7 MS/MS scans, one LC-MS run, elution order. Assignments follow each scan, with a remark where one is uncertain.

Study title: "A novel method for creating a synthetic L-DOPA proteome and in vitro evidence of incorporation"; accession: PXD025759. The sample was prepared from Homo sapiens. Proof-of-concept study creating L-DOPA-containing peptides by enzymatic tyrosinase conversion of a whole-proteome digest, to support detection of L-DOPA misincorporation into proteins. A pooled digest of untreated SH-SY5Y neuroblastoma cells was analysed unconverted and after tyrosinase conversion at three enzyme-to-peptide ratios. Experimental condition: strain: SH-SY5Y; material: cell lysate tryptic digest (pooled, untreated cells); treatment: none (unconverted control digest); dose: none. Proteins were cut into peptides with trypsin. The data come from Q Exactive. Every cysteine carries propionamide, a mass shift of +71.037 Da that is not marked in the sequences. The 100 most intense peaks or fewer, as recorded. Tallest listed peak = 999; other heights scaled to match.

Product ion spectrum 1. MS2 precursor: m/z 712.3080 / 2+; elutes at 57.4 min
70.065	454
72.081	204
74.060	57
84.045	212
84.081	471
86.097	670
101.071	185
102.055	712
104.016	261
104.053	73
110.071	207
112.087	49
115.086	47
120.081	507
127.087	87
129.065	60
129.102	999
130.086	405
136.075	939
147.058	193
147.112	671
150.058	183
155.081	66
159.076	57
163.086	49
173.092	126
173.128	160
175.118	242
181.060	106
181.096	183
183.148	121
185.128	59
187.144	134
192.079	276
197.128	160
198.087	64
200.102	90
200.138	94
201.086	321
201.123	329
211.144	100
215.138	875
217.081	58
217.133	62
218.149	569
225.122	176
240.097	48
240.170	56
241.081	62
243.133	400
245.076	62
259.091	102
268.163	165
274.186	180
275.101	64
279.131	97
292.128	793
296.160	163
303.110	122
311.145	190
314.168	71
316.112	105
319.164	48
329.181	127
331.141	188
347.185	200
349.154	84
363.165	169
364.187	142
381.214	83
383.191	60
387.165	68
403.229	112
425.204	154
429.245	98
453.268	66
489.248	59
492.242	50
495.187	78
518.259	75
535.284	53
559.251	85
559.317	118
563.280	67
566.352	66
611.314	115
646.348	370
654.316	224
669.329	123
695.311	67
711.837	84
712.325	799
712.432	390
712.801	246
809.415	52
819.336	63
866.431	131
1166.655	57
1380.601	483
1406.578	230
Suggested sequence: (+43.01)-FRPDMEEEEAK, likely
Measured neutral mass: 1422.601 Da
Peak assignments: 70.065 imm P | 84.045 imm E-H2O | 84.081 imm K-NH3 | 102.055 imm E | 104.053 imm M | 112.087 imm R-NH3 | 120.081 imm F | 129.102 y(1)-H2O | 130.086 y(1)-NH3 | 147.112 y(1) | 163.086 a(1) | 200.138 y(2)-H2O | 201.123 y(2)-NH3 | 218.149 y(2) | 329.181 y(3)-H2O | 347.185 b(2) | 559.251 b(4) | 819.336 b(6)

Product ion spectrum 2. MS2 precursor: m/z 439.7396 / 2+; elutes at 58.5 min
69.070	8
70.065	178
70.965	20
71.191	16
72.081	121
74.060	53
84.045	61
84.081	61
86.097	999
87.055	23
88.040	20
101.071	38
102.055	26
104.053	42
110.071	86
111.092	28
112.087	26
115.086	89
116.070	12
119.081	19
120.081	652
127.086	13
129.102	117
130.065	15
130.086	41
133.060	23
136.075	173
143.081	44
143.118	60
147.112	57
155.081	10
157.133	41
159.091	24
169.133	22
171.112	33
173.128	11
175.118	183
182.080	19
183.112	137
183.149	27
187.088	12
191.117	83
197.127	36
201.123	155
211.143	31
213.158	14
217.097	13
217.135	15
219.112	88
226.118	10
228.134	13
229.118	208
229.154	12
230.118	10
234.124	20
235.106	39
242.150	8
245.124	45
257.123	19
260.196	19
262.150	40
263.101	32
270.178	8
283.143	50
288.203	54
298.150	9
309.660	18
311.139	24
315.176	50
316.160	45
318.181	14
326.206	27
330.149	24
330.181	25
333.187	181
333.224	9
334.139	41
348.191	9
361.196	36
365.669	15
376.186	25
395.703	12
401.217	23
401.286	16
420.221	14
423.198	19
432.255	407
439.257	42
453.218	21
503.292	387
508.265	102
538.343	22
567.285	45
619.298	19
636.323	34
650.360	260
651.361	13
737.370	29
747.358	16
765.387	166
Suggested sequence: LN(+0.98)FAVASR, confident
PTMs: deamidation on N2
Precursor error: -1.3 ppm
Share of listed intensity explained: 64%
Source protein: Protein disulfide-isomerase A3 (PDIA3, P30101)
Residues: 297-304
Measured neutral mass: 877.465 Da
Residues the ladder does not order: none
Peak assignments: 72.081 imm V | 86.097 imm L/I | 112.087 imm R-NH3 | 120.081 imm F | 143.118 int AV-CO | 171.112 int AV | 175.118 y(1) | 191.117 int FA-CO | 201.123 a(2) | 219.112 int FA | 229.118 b(2) | 235.106 int N(+0.98)F-CO | 242.150 int AVA | 245.124 y(2)-NH3 | 262.150 y(2) | 263.101 int N(+0.98)F | 315.176 y(3)-H2O | 316.160 y(3)-NH3 | 318.181 int FAV | 333.187 y(3) | 334.139 int N(+0.98)FA | 348.191 a(3) | 376.186 b(3) | 432.255 y(4) | 503.292 y(5) | 650.360 y(6) | 651.361 y(6) iso1 | 765.387 y(7)

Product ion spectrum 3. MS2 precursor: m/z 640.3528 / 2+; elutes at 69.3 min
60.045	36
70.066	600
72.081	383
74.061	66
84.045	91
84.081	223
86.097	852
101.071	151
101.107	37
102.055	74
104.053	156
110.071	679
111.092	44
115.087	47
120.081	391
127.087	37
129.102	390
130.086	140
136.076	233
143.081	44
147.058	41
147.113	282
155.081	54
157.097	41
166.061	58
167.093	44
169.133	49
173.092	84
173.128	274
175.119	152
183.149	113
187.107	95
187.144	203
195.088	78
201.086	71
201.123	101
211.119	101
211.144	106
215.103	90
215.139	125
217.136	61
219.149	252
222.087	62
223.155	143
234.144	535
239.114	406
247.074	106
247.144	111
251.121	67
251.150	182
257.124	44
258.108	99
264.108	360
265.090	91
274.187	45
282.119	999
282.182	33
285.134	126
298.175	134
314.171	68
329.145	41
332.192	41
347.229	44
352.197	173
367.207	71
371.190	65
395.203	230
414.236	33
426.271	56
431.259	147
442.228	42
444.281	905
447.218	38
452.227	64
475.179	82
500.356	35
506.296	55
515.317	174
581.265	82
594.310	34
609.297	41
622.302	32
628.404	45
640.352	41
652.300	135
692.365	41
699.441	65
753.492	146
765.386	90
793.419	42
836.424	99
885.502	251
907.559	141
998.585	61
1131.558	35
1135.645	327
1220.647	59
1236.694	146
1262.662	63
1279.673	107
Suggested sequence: (+43.01)-THLGEALAPLSK, probable
PTMs: carbamylation on the N-terminus
Precursor error: -1.7 ppm
Share of listed intensity explained: 63%
Source protein: Neurosecretory protein VGF (VGF, O15240)
Residues: 256-267
Measured neutral mass: 1278.691 Da
Residues the ladder does not order: none
Peak assignments: 60.045 imm S | 70.066 imm P | 74.061 imm T | 84.045 imm E-H2O | 84.081 imm K-NH3 | 86.097 imm L/I | 101.107 imm K | 102.055 imm E | 110.071 imm H | 129.102 y(1)-H2O | 130.086 y(1)-NH3 | 147.113 y(1) | 173.092 int EA-CO | 173.128 int LS-CO | 183.149 int PL-CO | 201.086 int EA | 201.123 int LS | 211.144 int PL | 223.155 int HL-CO | 234.144 y(2) | 251.150 int HL | 258.108 int GEA | 264.108 b(2)-H2O | 282.119 b(2) | 282.182 int LAP | 298.175 int PLS | 314.171 int EAL | 347.229 y(3) | 367.207 a(3) | 371.190 int LGEA | 395.203 b(3) | 426.271 y(4)-H2O | 444.281 y(4) | 452.227 b(4) | 515.317 y(5) | 581.265 b(5) | 628.404 y(6) | 640.352 p²⁺ | 652.300 b(6) | 699.441 y(7) | 765.386 b(7) | 836.424 b(8) | 885.502 y(9) | 998.585 y(10) | 1135.645 y(11)

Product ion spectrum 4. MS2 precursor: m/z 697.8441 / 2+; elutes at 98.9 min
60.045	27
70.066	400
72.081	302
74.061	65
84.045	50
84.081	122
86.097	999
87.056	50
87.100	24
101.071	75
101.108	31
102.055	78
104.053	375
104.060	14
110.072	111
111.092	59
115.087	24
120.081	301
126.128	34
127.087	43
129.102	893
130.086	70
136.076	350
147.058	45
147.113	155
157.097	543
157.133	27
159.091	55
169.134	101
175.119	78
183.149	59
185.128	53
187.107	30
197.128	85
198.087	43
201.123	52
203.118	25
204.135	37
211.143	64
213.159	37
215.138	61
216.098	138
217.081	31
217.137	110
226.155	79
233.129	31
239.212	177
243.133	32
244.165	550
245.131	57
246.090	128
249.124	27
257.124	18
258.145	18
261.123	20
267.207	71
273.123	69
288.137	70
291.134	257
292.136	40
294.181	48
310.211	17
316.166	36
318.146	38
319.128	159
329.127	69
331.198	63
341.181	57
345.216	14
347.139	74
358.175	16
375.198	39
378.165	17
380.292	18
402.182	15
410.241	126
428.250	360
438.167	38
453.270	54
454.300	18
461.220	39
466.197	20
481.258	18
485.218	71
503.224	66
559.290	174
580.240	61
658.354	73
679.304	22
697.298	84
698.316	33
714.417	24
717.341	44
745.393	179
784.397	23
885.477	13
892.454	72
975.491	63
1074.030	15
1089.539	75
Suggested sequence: (+43.01)-IMNTFSVMPSPK, probable
PTMs: carbamylation on the N-terminus
Precursor error: +0.2 ppm
Share of listed intensity explained: 67%
Measured neutral mass: 1393.674 Da
Residues the ladder does not order: none
Peak assignments: 60.045 imm S | 70.066 imm P | 72.081 imm V | 74.061 imm T | 84.081 imm K-NH3 | 86.097 imm L/I | 87.056 imm N | 87.100 imm L/I iso1 | 101.108 imm K | 104.053 imm M | 120.081 imm F | 129.102 a(1) | 130.086 y(1)-NH3 | 147.113 y(1) | 157.097 b(1) | 187.107 int SV | 198.087 int NT-H2O | 216.098 int NT | 226.155 y(2)-H2O | 244.165 y(2) | 246.090 int MN | 249.124 int TF | 288.137 b(2) | 318.146 int SVM | 329.127 int MNT-H2O | 331.198 y(3) | 347.139 int MNT | 402.182 b(3) | 410.241 y(4)-H2O | 428.250 y(4) | 485.218 b(4)-H2O | 503.224 b(4) | 559.290 y(5) | 658.354 y(6) | 745.393 y(7) | 892.454 y(8) | 975.491 y(9)-H2O | 1089.539 y(10)-H2O

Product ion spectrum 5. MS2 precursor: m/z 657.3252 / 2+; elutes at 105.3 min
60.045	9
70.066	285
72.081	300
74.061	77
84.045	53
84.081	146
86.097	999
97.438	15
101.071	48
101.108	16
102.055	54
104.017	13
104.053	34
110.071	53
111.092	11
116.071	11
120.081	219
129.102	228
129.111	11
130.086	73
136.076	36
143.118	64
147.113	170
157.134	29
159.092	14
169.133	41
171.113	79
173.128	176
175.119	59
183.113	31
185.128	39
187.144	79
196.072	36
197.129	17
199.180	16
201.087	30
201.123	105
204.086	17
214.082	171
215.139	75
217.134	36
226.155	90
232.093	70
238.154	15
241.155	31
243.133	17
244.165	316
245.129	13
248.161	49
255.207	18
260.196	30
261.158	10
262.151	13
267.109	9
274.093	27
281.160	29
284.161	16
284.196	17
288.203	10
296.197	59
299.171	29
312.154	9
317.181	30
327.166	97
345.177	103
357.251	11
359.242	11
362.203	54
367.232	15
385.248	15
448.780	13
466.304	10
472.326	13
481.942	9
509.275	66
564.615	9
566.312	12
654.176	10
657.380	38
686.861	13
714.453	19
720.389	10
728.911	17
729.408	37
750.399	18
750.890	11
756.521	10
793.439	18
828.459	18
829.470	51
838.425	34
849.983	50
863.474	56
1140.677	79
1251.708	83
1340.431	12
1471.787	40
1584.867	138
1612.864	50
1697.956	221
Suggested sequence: (+43.01)-STLMDTLFNTK, probable
PTMs: carbamylation on the N-terminus
Precursor error: +1.9 ppm
Share of listed intensity explained: 42%
Measured neutral mass: 1312.636 Da
Residues the ladder does not order: S1-T2, D5-L7
Peak assignments: 60.045 imm S | 74.061 imm T | 84.081 imm K-NH3 | 86.097 imm L/I | 101.108 imm K | 104.053 imm M | 120.081 imm F | 129.102 y(1)-H2O | 130.086 y(1)-NH3 | 147.113 y(1) | 214.082 b(2)-H2O | 232.093 b(2) | 248.161 y(2) | 317.181 a(3) | 327.166 b(3)-H2O | 345.177 b(3) | 362.203 y(3) | 509.275 y(4) | 838.425 y(7)

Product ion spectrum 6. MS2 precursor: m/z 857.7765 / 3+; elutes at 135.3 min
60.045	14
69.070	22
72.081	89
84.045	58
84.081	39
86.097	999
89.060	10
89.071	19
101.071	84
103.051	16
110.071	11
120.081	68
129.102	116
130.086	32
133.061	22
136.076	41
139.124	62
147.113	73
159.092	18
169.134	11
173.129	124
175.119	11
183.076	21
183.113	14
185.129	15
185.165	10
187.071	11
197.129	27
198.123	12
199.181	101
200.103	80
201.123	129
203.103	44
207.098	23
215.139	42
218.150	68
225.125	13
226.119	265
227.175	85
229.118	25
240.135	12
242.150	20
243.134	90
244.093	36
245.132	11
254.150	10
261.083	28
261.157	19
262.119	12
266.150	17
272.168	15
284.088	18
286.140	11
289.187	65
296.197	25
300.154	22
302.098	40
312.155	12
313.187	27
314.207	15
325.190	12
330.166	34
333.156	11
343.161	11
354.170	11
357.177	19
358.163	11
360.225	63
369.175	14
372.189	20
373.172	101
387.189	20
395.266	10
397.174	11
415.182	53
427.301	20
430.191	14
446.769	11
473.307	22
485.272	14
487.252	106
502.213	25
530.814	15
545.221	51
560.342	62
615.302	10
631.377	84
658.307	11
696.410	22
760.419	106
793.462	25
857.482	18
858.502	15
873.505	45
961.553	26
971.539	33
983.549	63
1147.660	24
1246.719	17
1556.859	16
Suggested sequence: (+43.01)-SLEGDLEDLKDQIAQLEASLAAAK, unlikely; SLEGDLEDLK(+43.01)DQIAQLEASLAAAK, unlikely
The doubt is over which residue is modified.
Measured neutral mass: 2570.308 Da
Peak assignments under the best match: 60.045 imm S | 84.045 imm E-H2O | 84.081 imm K-NH3 | 86.097 imm L/I | 101.071 imm Q | 103.051 a(1) | 129.102 y(1)-H2O | 130.086 y(1)-NH3 | 147.113 y(1) | 185.129 int IA | 187.071 int EG | 200.103 int AQ | 201.123 y(2)-NH3 | 215.139 int LE-CO | 218.150 y(2) | 225.125 int LE-H2O | 226.119 b(2)-H2O | 229.118 int DL | 242.150 int QI | 243.134 int LE | 244.093 int DQ | 284.088 int EGD-H2O | 286.140 int GDL | 289.187 y(3) | 300.154 int LEG | 302.098 int EGD | 313.187 int QIA | 357.177 int DQI | 358.163 int DLE | 360.225 y(4) | 372.189 int KDQ | 373.172 b(3) | 415.182 int LEGD | 430.191 b(4) | 473.307 y(5) | 485.272 int LKDQ | 545.221 b(5) | 560.342 y(6) | 631.377 y(7) | 658.307 b(6) | 760.419 y(8) | 873.505 y(9) | 983.549 y(10)-H2O | 1556.859 y(15)

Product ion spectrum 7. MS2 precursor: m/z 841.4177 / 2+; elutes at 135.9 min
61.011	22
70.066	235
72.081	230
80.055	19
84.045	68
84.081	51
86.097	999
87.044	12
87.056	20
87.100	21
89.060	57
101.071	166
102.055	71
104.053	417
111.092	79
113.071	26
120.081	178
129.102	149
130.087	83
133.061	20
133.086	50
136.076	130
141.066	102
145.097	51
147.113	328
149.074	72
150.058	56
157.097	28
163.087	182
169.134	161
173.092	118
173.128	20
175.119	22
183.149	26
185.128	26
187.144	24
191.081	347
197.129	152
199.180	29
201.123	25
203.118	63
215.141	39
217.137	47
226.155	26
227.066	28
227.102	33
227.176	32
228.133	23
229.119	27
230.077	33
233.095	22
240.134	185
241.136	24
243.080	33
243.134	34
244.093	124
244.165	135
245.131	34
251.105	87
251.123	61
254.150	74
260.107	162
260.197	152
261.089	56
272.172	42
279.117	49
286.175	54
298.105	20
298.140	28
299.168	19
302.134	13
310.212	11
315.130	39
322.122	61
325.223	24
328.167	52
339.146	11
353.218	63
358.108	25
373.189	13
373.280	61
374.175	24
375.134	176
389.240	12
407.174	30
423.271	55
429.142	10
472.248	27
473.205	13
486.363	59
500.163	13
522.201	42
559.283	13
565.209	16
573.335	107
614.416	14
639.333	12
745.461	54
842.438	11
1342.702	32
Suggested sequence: (+43.01)-FMQDASDVMQLLLK, probable
PTMs: carbamylation on the N-terminus
Precursor error: -0.4 ppm
Share of listed intensity explained: 55%
Source protein: Importin-5 (IPO5, O00410)
Residues: 573-586
Measured neutral mass: 1680.821 Da
Residues the ladder does not order: Q3-D4, A5-V8
Peak assignments: 72.081 imm V | 84.045 imm Q-NH3 | 84.081 imm K-NH3 | 86.097 imm L/I | 87.100 imm L/I iso1 | 101.071 imm Q | 104.053 imm M | 120.081 imm F | 129.102 y(1)-H2O | 130.087 y(1)-NH3 | 147.113 y(1) | 163.087 a(1) | 191.081 b(1) | 199.180 int LL-CO | 227.176 int LL | 244.093 int QD | 260.107 int MQ | 260.197 y(2) | 302.134 int SDV | 315.130 int QDA | 322.122 b(2) | 373.189 int MQL | 373.280 y(3) | 375.134 int MQD | 486.363 y(4) | 565.209 b(4) | 614.416 y(5) | 745.461 y(6) | 1342.702 y(12)-H2O